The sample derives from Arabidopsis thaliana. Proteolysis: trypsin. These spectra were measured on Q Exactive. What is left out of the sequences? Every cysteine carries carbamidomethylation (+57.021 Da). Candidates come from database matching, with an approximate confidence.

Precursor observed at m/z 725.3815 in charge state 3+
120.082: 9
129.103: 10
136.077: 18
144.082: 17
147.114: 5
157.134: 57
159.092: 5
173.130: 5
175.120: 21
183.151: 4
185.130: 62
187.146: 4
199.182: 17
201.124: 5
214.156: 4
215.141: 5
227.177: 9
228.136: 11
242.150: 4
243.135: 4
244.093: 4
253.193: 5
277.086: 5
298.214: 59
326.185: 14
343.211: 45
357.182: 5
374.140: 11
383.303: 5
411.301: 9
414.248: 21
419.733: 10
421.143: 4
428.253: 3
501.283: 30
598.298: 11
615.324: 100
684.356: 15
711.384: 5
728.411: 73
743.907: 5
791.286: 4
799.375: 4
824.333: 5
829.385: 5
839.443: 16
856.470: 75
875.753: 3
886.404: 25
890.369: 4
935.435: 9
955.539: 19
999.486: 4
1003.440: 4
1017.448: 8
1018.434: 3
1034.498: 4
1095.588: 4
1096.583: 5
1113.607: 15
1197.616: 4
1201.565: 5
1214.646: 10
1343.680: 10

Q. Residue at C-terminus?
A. R, arginine.

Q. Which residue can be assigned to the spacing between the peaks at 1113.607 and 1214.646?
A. The distance between the peaks is 101.039, which fits the residue mass of threonine (T), 101.048.

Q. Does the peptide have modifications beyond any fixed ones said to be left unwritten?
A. Yes, the peptide carries oxidation on M8.

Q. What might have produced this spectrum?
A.
1) AILISDAM[+15.9949]ETGTVQINSAPAR (confidence 0.99)

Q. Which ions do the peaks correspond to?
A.
- y1, 175.120
- y3, 343.211
- y4, 414.248
- y5, 501.283
- y6, 615.324
- y7, 728.411
- y8, 856.470
- y9, 955.539
- y11, 1113.607
- y12, 1214.646
- b2, 185.130
- b3, 298.214
- b4, 411.301
- y3-NH3, 326.185
- y6-NH3, 598.298
- y7-NH3, 711.384
- y8-NH3, 839.443
- y8-H2O++, 419.733
- y11-H2O, 1095.588
- y11-NH3, 1096.583
- a2, 157.134
- a4, 383.303
- int IS-CO, 173.130
- int IL-CO, 199.182
- int IS, 201.124
- int QI-CO, 214.156
- int IL, 227.177
- int VQ, 228.136
- int QI, 242.150
- int M[+15.9949]E, 277.086
- int SDAM[+15.9949], 421.143

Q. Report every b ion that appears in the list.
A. b2, b3 and b4.

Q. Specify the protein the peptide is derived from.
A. NADP-dependent glyceraldehyde-3-phosphate dehydrogenase (ALDH11A3, Q1WIQ6), residues 431 to 451 (shared; other genes: 2).

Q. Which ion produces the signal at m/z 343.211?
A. Ion y3 is the peak at m/z 343.211: the last 3 residues (PAR), charge 1+.